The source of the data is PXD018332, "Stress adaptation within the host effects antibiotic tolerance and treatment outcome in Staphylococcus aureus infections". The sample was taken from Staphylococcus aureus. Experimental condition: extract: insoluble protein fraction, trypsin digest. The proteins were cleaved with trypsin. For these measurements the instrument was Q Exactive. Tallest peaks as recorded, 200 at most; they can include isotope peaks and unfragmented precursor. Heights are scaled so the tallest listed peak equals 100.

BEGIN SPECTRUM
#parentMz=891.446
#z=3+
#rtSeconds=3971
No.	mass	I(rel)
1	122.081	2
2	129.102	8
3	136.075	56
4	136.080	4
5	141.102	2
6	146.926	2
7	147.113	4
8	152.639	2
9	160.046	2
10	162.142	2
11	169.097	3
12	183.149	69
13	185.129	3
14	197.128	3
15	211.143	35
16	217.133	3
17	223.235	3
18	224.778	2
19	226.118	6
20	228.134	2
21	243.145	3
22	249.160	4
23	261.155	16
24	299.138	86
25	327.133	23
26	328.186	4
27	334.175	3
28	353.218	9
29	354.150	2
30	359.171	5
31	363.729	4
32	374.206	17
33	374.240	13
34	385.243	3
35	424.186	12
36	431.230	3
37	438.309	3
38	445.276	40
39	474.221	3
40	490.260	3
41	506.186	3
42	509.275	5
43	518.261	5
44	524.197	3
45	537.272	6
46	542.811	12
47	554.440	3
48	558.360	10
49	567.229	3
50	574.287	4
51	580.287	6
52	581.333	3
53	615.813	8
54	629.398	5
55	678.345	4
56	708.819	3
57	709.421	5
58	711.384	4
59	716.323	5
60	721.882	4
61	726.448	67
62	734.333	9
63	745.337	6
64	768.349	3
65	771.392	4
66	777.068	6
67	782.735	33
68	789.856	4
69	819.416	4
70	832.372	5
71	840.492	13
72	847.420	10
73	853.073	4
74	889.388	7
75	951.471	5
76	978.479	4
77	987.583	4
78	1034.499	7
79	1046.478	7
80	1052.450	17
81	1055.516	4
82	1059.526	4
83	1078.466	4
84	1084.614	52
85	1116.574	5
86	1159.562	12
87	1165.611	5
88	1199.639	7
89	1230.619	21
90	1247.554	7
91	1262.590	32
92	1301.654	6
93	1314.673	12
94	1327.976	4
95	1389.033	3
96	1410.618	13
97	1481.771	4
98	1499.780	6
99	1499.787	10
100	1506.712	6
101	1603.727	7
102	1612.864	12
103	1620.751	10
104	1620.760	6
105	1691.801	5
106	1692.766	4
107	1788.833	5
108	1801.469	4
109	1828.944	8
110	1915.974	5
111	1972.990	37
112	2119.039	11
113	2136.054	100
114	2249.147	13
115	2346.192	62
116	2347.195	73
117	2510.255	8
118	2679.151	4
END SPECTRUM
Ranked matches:
  YYPIYGSSELGKDDPFNPAIALNK (99%)
Explained intensity: 72%
Precursor neutral mass: 2671.316 Da
Residues whose order the peaks leave open: S8-E9, P15-F16
Fragment annotation: 129.102 y1-H2O | 136.075 imm. Y | 141.102 int. PA-CO | 147.113 y1 | 169.097 int. PA | 183.149 int. PI-CO | 185.129 int. AI | 211.143 int. PI | 228.134 int. LN | 243.145 y2-H2O | 261.155 y2 | 299.138 a2 | 327.133 b2 | 334.175 int. IYG | 353.218 int. PAIA | 359.171 int. PFN | 363.729 y7²⁺ | 374.206 int. YPI | 374.240 y3 | 424.186 b3 | 431.230 int. PIYG | 445.276 y4 | 509.275 a4 | 518.261 int. PIYGS | 537.272 b4 | 542.811 y10²⁺ | 558.360 y5 | 629.398 y6 | 709.421 y7-NH3 | 721.882 y13²⁺ | 726.448 y7 | 782.735 y22³⁺ | 840.492 y8 | 978.479 y19-NH3²⁺ | 1059.526 y20-H2O²⁺ | 1084.614 y10 | 1199.639 y11 | 1314.673 y12 | 1481.771 y14-H2O | 1499.787 y14 | 1612.864 y15 | 1828.944 y17 | 1915.974 y18 | 1972.990 y19 | 2119.039 y20-NH3 | 2136.054 y20 | 2249.147 y21 | 2346.192 y22 | 2347.195 y22 M+1
Apparently also in the isolation window: IVDVM[Oxidation]TQENLITAPVNTTLEEAEK [z=3] - 328.186 b3 | 574.287 b5 | 1034.499 y9 | 1046.478 b9 | 1159.562 b10 | 1230.619 y11 | 1301.654 y12